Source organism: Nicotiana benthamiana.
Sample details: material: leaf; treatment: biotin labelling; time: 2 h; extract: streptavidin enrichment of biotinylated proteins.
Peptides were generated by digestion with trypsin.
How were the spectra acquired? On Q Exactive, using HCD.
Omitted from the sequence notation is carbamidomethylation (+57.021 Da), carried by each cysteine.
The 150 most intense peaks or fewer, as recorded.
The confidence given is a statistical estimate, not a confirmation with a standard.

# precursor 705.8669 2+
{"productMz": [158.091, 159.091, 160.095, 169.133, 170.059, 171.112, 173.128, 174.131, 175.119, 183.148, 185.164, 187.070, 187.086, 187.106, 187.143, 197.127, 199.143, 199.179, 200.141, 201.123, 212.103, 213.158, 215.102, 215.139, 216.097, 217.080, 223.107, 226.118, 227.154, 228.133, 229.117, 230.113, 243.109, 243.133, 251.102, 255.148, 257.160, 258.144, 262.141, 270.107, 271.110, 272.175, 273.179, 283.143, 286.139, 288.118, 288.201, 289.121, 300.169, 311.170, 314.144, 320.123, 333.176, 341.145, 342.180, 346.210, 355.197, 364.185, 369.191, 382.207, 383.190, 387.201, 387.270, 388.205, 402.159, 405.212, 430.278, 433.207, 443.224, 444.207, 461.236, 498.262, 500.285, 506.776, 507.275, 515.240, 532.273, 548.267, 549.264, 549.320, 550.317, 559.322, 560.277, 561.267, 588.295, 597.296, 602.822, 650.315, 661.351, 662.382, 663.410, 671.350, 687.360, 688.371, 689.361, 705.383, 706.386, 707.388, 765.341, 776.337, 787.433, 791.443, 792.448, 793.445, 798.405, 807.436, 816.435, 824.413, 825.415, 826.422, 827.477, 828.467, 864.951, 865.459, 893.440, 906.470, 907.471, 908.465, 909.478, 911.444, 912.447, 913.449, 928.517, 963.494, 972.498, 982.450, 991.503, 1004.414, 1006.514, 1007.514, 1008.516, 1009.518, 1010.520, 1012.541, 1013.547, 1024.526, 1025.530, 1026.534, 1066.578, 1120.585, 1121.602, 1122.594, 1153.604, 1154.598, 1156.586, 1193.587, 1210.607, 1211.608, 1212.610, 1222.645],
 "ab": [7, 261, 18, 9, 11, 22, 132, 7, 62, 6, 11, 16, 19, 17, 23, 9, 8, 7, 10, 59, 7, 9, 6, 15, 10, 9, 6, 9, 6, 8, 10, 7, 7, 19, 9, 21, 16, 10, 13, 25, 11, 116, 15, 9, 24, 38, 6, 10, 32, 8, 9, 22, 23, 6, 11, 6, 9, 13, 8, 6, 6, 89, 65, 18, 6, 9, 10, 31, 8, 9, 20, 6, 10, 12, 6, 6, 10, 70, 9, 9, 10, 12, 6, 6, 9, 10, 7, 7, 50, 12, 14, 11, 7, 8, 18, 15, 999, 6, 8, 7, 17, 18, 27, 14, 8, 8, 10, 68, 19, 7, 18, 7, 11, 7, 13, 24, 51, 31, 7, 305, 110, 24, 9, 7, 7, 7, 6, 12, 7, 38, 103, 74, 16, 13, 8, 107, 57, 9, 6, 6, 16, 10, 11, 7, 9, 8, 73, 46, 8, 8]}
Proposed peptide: SIWISYLSQADK (99%)
Precursor mass error: +0.1 ppm
Share of listed intensity explained: 43%
Bonds covered: 9 of 11
Marked peaks: 911.444 y8, 159.091 Imm-W, 173.128 a2, 272.175 int(IW-CO), 912.447 y8 isotope, 1024.526 y9, 387.201 b3, 1210.607 y10, 548.267 y5, 824.413 y7, 201.123 b2, 1025.530 y9 isotope, 661.351 y6, 1211.608 y10 isotope, 300.169 int(IW), 913.449 y8 2nd isotope, 333.176 y3, 461.236 y4, 825.415 y7 isotope, 160.095 Imm-W isotope, 388.205 b3 isotope, 187.070 int(AD), 273.179 int(IW-CO) isotope, 262.141 y2, 364.185 int(ISY), 893.440 y8-H2O, 216.097 int(SQ), 500.285 b4, 597.296 y10-NH3++, 1026.534 y9 2nd isotope, 251.102 int(SY), 444.207 y4-NH3, 443.224 y4-H2O, 369.191 b3-H2O, 1193.587 y10-NH3, 1212.610 y10 2nd isotope, 826.422 y7 2nd isotope, 174.131 a2 isotope, 1006.514 y9-H2O, 402.159 int(SQAD), 223.107 int(SY-CO)